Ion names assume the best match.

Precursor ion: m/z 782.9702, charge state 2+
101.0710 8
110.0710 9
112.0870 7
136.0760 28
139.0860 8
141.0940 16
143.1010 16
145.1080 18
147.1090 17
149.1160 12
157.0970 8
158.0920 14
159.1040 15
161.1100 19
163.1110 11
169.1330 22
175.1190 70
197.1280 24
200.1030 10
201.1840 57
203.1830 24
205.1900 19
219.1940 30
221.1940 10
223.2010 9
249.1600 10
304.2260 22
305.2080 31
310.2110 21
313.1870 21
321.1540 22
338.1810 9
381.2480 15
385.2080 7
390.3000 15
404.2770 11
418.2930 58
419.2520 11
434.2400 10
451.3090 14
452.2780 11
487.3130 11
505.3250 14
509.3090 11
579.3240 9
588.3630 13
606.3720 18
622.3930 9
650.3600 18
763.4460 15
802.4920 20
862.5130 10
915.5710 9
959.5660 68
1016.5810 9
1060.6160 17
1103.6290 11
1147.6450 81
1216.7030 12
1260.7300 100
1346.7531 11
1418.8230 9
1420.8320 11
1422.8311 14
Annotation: 175.1190 is y(1) +R, 338.1810 is y(2) +Y, 579.3240 is y(4) +QL, 650.3600 is y(5) +A, 763.4460 is y(6) +L, 862.5130 is y(7) +V, 959.5660 is y(8) +P, 1060.6160 is y(9) +T, 1147.6450 is y(10) +S, 418.2930 is b(1) +(itraq8)-L, 505.3250 is b(2) +S, 606.3720 is b(3) +T, 802.4920 is b(5) +PV, 915.5710 is b(6) +L, 158.0920 is y(1)-NH3, 321.1540 is y(2)-NH3, 434.2400 is y(3)-NH3, 487.3130 is b(2)-H2O, 588.3630 is b(3)-H2O, 390.3000 is a(1), 169.1330 is int. PV-CO, 197.1280 is int. PV, 200.1030 is int. AQ, 310.2110 is int. PVL, 313.1870 is int. LAQ, 381.2480 is int. PVLA, 385.2080 is int. STPV, 509.3090 is int. PVLAQ, 622.3930 is int. PVLAQL, 101.0710 is imm(Q), 112.0870 is imm(R-NH3), 136.0760 is imm(Y)
Sequence: (itraq8)-LSTPVLAQLYR
Chance of being right: 99%
Chemical formula: C65[13C]7H121N18[15N]O19 | Error: -2.1 ppm | Matched intensity: 54% | Cleavages seen: 9 of 10 | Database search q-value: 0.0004 | From protein: PRO8NT domain-containing protein (PTTT1_LOCUS38021, A0A8J9TTE6) | Organism: Phaeodactylum tricornutum | Residues whose order the peaks leave open: Q8-L9

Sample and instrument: Sampled organism(s): Phaeodactylum tricornutum. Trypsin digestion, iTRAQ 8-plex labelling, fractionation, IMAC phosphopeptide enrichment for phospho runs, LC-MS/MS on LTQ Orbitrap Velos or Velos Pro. Sample details: material: cells. Enzymatic digestion was performed using trypsin. MS instrument: LTQ Orbitrap Velos.